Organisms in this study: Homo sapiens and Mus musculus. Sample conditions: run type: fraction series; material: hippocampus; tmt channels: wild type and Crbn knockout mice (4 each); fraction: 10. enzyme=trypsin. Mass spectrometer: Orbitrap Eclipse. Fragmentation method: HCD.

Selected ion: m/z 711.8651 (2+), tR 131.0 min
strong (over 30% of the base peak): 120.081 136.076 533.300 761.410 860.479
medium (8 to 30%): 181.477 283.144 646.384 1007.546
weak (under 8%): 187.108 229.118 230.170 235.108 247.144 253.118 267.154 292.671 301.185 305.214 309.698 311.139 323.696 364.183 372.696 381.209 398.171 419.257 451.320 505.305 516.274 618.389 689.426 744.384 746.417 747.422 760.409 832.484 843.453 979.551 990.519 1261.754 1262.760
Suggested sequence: (tmtpro)-NNIDVFYFS
How sure: 99%
Theoretical neutral mass: 1421.7152 Da
Error: +0.3 ppm
Share of listed intensity explained: 88%
Bond coverage: 7 of 8
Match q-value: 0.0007
Order taken from the database: F8-S9
Assignments:
253.118,y2
419.257,b1
533.300,b2
646.384,b3
761.410,b4
860.479,b5
1007.546,b6
235.108,y2-H2O
398.171,y3-H2O
516.274,b2-NH3
744.384,b4-NH3
843.453,b5-NH3
990.519,b6-NH3
505.305,a2
618.389,a3
832.484,a5
979.551,a6
229.118,internal ID
247.144,internal VF
283.144,internal FY-CO
311.139,internal FY
120.081,imm F
136.076,imm Y
305.214,whole tag